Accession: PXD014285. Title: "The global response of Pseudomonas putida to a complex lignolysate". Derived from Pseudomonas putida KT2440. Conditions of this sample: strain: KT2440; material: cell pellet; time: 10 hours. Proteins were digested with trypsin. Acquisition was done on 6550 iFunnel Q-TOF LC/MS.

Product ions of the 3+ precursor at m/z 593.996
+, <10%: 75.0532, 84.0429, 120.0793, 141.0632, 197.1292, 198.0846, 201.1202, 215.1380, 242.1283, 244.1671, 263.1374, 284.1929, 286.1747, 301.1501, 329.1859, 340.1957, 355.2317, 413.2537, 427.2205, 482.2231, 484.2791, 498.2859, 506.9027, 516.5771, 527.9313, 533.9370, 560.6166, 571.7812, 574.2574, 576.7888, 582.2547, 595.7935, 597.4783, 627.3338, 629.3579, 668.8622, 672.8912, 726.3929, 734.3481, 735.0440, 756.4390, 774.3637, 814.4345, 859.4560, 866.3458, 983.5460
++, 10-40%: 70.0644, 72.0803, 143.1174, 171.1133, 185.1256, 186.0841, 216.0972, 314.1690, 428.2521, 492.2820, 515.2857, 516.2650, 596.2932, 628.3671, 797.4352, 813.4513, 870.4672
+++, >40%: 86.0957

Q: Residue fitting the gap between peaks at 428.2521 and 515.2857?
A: The step is 87.0336; serine (S) has residue mass 87.0320 and matches it.

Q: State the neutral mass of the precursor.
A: 1778.966 Da, the result of (m/z minus 1.00728) times 3.

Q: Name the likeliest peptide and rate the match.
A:
  AVLAELAELGGQISPSPK (very high)

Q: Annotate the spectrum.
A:
70.0644 imm. P
72.0803 imm. V
86.0957 imm. L/I
143.1174 a2
171.1133 b2
244.1671 y2
284.1929 b3
314.1690 y3-NH3
329.1859 internal QIS
355.2317 b4
427.2205 y9-NH3^2
428.2521 y4
484.2791 b5
492.2820 y10^2
515.2857 y5
628.3671 y6
756.4390 y7
797.4352 b8
813.4513 y8
870.4672 y9
983.5460 y10